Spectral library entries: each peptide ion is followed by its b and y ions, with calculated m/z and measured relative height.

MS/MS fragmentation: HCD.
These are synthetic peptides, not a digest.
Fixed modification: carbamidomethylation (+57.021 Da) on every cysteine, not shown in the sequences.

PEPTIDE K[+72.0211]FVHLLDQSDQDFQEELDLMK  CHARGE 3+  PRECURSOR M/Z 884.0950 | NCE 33
147.113 49 y1+
278.153 53 y2+
292.663 3 b4++
348.192 21 b2+
349.205 5 b5++
391.237 41 y3+
405.747 5 b6++
447.260 24 b3+
463.261 27 b7++
506.264 53 y4+
527.290 25 b8++
570.806 12 b9++
584.319 66 b4+
619.348 36 y5+
628.320 13 b10++
697.403 73 b5+
748.391 47 y6+
749.862 10 b12++
810.487 86 b6+
863.385 4 y14++
877.434 84 y7+
925.514 100 b7+
1005.492 42 y8+
1053.573 57 b8+
1140.605 19 b9+
1152.561 48 y9+
1255.632 43 b10+
1267.588 44 y10+
1383.690 11 b11+
1395.646 9 y11+
1498.717 25 b12+
1510.673 8 y12+
1645.786 9 b13+

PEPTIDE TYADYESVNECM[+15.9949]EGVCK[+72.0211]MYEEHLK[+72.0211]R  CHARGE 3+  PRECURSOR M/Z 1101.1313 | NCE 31
175.119 49 y1+
265.118 100 b2+
313.193 3 y4++
336.155 29 b3+
375.235 35 y2+
377.714 7 y5++
451.182 63 b4+
488.319 19 y3+
523.767 5 y7++
589.287 10 y8++
614.246 14 b5+
625.378 27 y4+
743.288 6 b6+
754.421 21 y5+
818.895 4 y11++
830.320 3 b7+
883.463 31 y6+
929.389 21 b8+
1046.526 38 y7+
1065.460 5 y15++
1177.567 14 y8+
1187.003 35 y17++
1236.537 6 y18++
1344.574 5 y20++
1377.683 12 y9+
1483.619 13 y22++
1600.669 1 y24++
1693.804 1 y12+

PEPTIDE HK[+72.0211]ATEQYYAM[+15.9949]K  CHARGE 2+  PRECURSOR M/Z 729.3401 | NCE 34
147.113 21 y1+
294.148 27 y2+
338.182 100 b2+
365.185 60 y3+
528.249 14 y4+
639.310 9 b5+
767.368 27 b6+
930.432 32 b7+
1093.495 53 b8+
1120.498 19 y9+
1164.532 16 b9+

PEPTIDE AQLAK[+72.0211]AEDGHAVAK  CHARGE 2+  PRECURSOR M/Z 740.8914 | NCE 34
147.113 8 y1+
200.103 100 b2+
218.150 16 y2+
313.187 43 b3+
317.218 6 y3+
349.185 1 y7++
384.224 10 b4+
388.255 10 y4+
525.314 5 y5+
549.283 8 y10++
582.336 19 y6+
584.340 3 b5+
584.801 6 y11++
641.344 5 y12++
655.377 1 b6+
697.363 14 y7+
826.405 23 y8+
897.442 61 y9+
899.447 2 b8+
1093.527 3 b10+
1097.559 39 y10+
1164.564 5 b11+
1168.596 43 y11+
1263.633 7 b12+
1281.680 26 y12+
1334.670 1 b13+

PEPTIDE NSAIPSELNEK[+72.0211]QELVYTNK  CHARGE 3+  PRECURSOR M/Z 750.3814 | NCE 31
147.113 2 y1+
202.082 11 b2+
261.156 3 y2+
273.119 24 b3+
362.203 7 y3+
386.203 3 b4+
483.256 1 b5+
525.267 12 y4+
570.288 1 b6+
624.335 5 y5+
662.343 100 y10++
699.331 1 b7+
737.419 3 y6+
812.415 1 b8+
866.462 1 y7+
932.470 1 y15++
994.520 4 y8+
1024.531 1 y17++
1194.636 1 y9+
1323.679 1 y10+
1766.881 1 y14+

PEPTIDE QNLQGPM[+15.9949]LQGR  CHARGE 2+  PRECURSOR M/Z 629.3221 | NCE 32
175.119 52 y1+
232.140 44 y2+
243.109 48 b2+
356.193 21 b3+
359.189 11 y6++
360.199 15 y3+
387.700 2 y7++
451.729 5 y8++
473.283 14 y4+
484.251 13 b4+
508.271 7 y9++
565.293 12 y10++
620.318 85 y5+
638.326 3 b6+
717.371 29 y6+
774.393 100 y7+
902.451 34 y8+
1015.535 21 y9+
1083.525 2 b10+
1129.578 7 y10+

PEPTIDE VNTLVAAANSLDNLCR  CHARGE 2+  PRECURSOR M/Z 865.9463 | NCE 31
175.119 64 y1+
214.119 26 b2+
315.166 61 b3+
335.150 6 y2+
428.250 21 b4+
448.234 13 y3+
527.319 10 b5+
562.277 24 y4+
567.272 2 y10++
598.356 6 b6+
602.791 4 y11++
669.393 3 b7+
677.304 9 y5+
708.867 2 y13++
740.430 2 b8+
759.391 6 y14++
790.388 15 y6+
877.420 14 y7+
991.463 29 y8+
1062.500 34 y9+
1133.537 49 y10+
1204.574 100 y11+
1303.642 27 y12+
1416.726 1 y13+
1517.774 10 y14+